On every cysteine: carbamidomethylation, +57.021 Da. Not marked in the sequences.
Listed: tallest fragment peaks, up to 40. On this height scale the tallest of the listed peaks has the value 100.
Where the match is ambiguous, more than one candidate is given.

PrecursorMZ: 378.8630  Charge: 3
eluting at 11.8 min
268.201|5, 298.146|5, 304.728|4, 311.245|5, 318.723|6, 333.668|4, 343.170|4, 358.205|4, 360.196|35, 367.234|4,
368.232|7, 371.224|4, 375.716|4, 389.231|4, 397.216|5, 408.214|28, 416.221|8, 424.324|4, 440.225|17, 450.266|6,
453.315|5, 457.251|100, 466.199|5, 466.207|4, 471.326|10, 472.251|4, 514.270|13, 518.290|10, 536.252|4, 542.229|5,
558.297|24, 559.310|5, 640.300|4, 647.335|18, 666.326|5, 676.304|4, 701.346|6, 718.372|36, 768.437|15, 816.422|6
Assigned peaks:
718.372: y6
408.214: y7^2
647.335: y5
518.290: y4
701.346: y6-NH3
Proposed peptide: GYVPAEENKK (confidence 90%)
Modified residues: none | Elemental formula: C50H79N13O17 | Calculated mass: 1133.5717 Da | Mass error: -4.0 ppm | Matched intensity: 22% | Cleavages seen: 4 of 9 | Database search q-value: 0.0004 | Observed mass: 1133.567 Da | Residues the ladder does not order: G1-V3, E7-K10

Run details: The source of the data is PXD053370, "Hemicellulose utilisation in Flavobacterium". Species: Flavobacterium sp. F52. Recorded for this sample: strain: DSM2064 (UW101); material: whole cells; medium: minimal A medium with glucose. Proteins were cut into peptides with trypsin. Instrument for these spectra: Orbitrap Fusion.